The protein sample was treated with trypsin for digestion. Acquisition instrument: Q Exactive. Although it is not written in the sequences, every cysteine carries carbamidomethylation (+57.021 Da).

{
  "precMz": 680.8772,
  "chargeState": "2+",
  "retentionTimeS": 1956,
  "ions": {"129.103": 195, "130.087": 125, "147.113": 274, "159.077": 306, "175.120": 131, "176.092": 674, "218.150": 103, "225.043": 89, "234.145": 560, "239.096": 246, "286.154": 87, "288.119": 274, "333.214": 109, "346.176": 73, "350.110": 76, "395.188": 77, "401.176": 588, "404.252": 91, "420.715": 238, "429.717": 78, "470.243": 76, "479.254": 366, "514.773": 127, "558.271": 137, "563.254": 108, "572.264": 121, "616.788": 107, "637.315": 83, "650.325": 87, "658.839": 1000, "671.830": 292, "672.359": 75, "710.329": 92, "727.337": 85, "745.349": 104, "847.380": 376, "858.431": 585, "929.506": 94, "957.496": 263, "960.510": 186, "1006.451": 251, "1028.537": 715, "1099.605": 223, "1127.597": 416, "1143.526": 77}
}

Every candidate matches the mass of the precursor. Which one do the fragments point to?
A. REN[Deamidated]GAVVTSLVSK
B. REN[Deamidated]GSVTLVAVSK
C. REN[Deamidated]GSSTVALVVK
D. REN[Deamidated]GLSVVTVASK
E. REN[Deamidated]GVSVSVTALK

The answer is REN[Deamidated]GSVTLVAVSK, option B. Matched fragment ions of the b and y series: 8 for A, 14 for B, 3 for C, 8 for D and 3 for E.

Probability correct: 0.98
Peaks accounted for:
- 147.113: y1
- 234.145: y2
- 333.214: y3
- 404.252: y4
- 286.154: b2
- 401.176: b3
- 745.349: b7
- 858.431: b8
- 429.717: b8²⁺
- 957.496: b9
- 479.254: b9²⁺
- 1028.537: b10
- 514.773: b10²⁺
- 1127.597: b11
- 129.103: y1-H2O
- 130.087: y1-NH3
- 727.337: b7-H2O
- 420.715: b8-H2O²⁺
- 470.243: b9-H2O²⁺
- 929.506: a9
- 1099.605: a11
- 672.359: precursor-NH3²⁺